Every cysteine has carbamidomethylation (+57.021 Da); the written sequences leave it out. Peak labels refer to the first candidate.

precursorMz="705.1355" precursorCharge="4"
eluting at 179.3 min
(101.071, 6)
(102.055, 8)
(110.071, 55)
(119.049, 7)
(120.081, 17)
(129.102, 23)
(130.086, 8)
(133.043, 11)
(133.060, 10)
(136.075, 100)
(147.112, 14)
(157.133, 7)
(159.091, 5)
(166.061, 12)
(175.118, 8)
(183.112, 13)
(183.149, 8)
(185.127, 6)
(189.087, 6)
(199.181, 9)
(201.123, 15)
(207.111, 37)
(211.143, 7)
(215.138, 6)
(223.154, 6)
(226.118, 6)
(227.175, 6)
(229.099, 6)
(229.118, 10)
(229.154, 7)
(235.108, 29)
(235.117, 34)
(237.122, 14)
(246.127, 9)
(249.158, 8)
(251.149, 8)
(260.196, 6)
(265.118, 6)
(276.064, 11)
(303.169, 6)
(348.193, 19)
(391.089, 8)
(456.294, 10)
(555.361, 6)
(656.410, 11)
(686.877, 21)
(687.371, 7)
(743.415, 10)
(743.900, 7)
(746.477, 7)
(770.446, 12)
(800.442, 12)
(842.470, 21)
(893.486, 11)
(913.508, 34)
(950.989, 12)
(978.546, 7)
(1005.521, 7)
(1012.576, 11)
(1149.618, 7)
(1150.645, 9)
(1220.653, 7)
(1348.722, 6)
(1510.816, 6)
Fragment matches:
229.154 y2 +PL
456.294 y4 +AR
555.361 y5 +V
656.410 y6 +T
842.470 y8 +GE
913.508 y9 +A
1012.576 y10 +V
1149.618 y11 +H
1220.653 y12 +A
1348.722 y13 +Q
1005.521 y18++
235.108 b2 +YA
348.193 b3 +L
211.143 y2-H2O
207.111 a2
157.133 AL-CO internal
183.112 TV-H2O internal
185.127 AL internal
199.181 LL-CO internal
201.123 TV internal
215.138 TL internal
223.154 HL-CO internal
227.175 LL internal
235.117 PH internal
237.122 YT-CO internal
251.149 HL internal
265.118 YT internal
101.071 Q immonium
102.055 E immonium
110.071 H immonium
120.081 F immonium
136.075 Y immonium
Likeliest peptide: YALLPHLYTLFHQAHVAGETVARPL 99%
Modified residues: none
Elemental formula: C133H201N35O33
Precursor error: +0.1 ppm
Intensity explained: 64%
Cleavages seen: 13 of 24
Protein: Lysosomal alpha-glucosidase (GAA, P10253)
Position in protein: 703-727
Precursor neutral mass: 2816.513 Da
Order not fixed by the main ion series: Y1-A2, L4-L7, Y8-H12, G18-E19, A22-R23, P24-L25

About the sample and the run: The specimen is from Homo sapiens. The sample: strain: ZR-75-1; material: cultured breast cancer cells; health: breast carcinoma cell line; method: label-free LC-MS/MS, Q Exactive. How were the ions fragmented? By HCD.